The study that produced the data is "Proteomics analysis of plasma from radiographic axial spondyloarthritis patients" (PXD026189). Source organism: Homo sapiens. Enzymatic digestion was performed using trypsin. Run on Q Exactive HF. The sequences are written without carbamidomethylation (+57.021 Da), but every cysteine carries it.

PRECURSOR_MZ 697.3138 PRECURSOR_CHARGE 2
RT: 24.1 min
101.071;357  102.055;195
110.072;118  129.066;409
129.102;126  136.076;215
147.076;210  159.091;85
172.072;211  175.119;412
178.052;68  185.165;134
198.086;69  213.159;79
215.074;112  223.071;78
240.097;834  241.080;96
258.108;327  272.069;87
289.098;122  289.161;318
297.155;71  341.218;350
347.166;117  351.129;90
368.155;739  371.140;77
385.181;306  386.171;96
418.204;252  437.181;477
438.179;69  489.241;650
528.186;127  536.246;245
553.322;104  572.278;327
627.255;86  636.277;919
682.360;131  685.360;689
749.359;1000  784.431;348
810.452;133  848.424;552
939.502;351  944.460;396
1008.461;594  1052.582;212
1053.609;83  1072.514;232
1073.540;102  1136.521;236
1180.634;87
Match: EQQCVIM(+15.99)AENR (99%)
PTMs: oxidation on M7
Chemical formula: C54H92N18O21S2
Calculated monoisotopic mass: 1392.6126 Da
Matched intensity: 68%
Backbone bonds with an ion: 9 of 10
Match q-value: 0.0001
Neutral mass: 1392.613 Da
Annotation:
101.071;357[imm. Q]  102.055;195[a1]
110.072;118[unknown]  129.066;409[unknown]
129.102;126[unknown]  136.076;215[unknown]
147.076;210[unknown]  159.091;85[unknown]
172.072;211[unknown]  175.119;412[y1]
178.052;68[unknown]  185.165;134[int VI-CO]
198.086;69[unknown]  213.159;79[int VI]
215.074;112[unknown]  223.071;78[unknown]
240.097;834[b2-H2O]  241.080;96[b2-NH3]
258.108;327[b2]  272.069;87[unknown]
289.098;122[int QC]  289.161;318[y2]
297.155;71[unknown]  341.218;350[unknown]
347.166;117[unknown]  351.129;90[unknown]
368.155;739[b3-H2O]  371.140;77[unknown]
385.181;306[unknown]  386.171;96[b3]
418.204;252[y3]  437.181;477[unknown]
438.179;69[unknown]  489.241;650[y4]
528.186;127[b4-H2O]  536.246;245[unknown]
553.322;104[unknown]  572.278;327[y5-CH4SO]
627.255;86[b5-H2O]  636.277;919[y5]
682.360;131[unknown]  685.360;689[y6-CH4SO]
749.359;1000[y6]  784.431;348[y7-CH4SO]
810.452;133[unknown]  848.424;552[y7]
939.502;351[unknown]  944.460;396[y8-CH4SO]
1008.461;594[y8]  1052.582;212[unknown]
1053.609;83[unknown]  1072.514;232[y9-CH4SO]
1073.540;102[unknown]  1136.521;236[y9]
1180.634;87[unknown]